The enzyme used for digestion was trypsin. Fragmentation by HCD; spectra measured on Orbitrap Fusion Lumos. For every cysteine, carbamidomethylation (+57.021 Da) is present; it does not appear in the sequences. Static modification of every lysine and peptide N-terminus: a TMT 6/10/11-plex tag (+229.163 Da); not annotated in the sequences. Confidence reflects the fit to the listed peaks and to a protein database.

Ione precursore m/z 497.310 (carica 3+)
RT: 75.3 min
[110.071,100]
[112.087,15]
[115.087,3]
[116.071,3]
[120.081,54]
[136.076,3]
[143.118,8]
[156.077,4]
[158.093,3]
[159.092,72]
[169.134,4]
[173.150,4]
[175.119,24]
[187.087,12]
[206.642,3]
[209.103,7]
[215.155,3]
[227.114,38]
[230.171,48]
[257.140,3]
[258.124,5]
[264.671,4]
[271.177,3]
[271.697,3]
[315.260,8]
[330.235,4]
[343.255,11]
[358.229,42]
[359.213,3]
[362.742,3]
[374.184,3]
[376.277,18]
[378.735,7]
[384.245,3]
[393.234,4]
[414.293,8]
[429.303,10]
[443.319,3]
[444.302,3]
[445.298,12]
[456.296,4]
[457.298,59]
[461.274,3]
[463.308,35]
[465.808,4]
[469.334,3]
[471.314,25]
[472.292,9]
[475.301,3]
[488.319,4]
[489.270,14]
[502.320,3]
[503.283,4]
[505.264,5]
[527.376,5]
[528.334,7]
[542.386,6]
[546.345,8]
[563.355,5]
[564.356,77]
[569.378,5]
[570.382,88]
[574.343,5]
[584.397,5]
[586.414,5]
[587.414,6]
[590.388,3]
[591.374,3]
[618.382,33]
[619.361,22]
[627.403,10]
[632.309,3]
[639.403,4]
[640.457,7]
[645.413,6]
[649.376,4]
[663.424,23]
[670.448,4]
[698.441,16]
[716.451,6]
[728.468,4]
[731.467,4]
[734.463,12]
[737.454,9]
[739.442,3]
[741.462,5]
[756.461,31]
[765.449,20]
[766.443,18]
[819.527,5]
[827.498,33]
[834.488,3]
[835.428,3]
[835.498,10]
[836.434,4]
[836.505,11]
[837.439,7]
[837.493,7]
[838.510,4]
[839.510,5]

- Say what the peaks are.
  376.277 (y1 +K) | 463.308 (y2 +S) | 564.356 (y3 +T) | 663.424 (y4 +V) | 734.463 (y5 +A) | 358.229 (b1 +Q) | 457.298 (b2 +V) | 570.382 (b3 +I) | 756.461 (b4 +W) | 827.498 (b5 +A) | 445.298 (y2-H2O) | 546.345 (y3-H2O) | 645.413 (y4-H2O) | 716.451 (y5-H2O) | 739.442 (b4-NH3) | 330.235 (a1) | 429.303 (a2) | 542.386 (a3) | 728.468 (a4) | 258.124 (internal WA) | 159.092 (immonium W) | 230.171 (whole tag)

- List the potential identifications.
  1. QVIWAVTSK, probability 99%

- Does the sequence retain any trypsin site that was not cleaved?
  Missed sites: 0.